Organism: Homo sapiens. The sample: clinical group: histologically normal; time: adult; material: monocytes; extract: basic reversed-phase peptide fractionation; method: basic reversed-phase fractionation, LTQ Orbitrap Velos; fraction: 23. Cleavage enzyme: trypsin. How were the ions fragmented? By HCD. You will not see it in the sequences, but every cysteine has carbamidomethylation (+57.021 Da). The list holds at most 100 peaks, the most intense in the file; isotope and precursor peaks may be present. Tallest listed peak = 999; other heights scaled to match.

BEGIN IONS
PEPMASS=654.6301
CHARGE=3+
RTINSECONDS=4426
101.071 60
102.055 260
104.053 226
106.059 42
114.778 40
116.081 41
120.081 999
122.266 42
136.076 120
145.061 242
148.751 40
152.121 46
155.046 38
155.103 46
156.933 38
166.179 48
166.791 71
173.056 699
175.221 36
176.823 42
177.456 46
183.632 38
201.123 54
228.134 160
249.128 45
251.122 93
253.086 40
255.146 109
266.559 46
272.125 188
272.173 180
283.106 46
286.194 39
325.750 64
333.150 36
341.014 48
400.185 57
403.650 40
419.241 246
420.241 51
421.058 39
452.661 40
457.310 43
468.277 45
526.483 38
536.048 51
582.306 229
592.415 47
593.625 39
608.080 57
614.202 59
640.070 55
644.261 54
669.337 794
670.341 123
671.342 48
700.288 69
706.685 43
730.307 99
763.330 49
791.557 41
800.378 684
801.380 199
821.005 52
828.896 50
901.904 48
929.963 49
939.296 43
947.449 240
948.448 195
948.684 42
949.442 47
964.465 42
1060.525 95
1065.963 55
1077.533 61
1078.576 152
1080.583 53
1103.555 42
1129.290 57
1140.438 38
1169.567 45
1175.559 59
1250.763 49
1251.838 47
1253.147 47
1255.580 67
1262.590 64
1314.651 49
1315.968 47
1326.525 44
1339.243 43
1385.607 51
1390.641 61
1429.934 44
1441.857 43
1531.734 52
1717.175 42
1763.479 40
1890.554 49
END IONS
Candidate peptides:
* [Carbamyl]-EVQGNESDLFMSYFPR | high
Chemical formula: C86H124N22O29S; Mass error: +3.0 ppm; Intensity explained: 64%; From protein: Macrophage-capping protein (CAPG, P40121); Location: 97-112; Protein's organism: Homo sapiens; Order not fixed by the main ion series: G4-E6, P15-R16
Peaks accounted for: {"272.173": "y2 +PR", "419.241": "y3 +F", "582.306": "y4 +Y", "669.337": "y5 +S", "800.378": "y6 +M", "947.449": "y7 +F", "1060.525": "y8 +L", "1175.559": "y9 +D", "1262.590": "y10 +S", "173.056": "b1 +[Carbamyl]-E", "272.125": "b2 +V", "400.185": "b3 +Q", "700.288": "b6 +GNE", "255.146": "y2-NH3", "145.061": "a1", "228.134": "internal VQ", "101.071": "Imm-Q", "102.055": "Imm-E", "104.053": "Imm-M", "120.081": "Imm-F", "136.076": "Imm-Y", "420.241": "y3 isotope", "670.341": "y5 isotope", "671.342": "y5 2nd isotope", "801.380": "y6 isotope", "948.448": "y7 isotope"}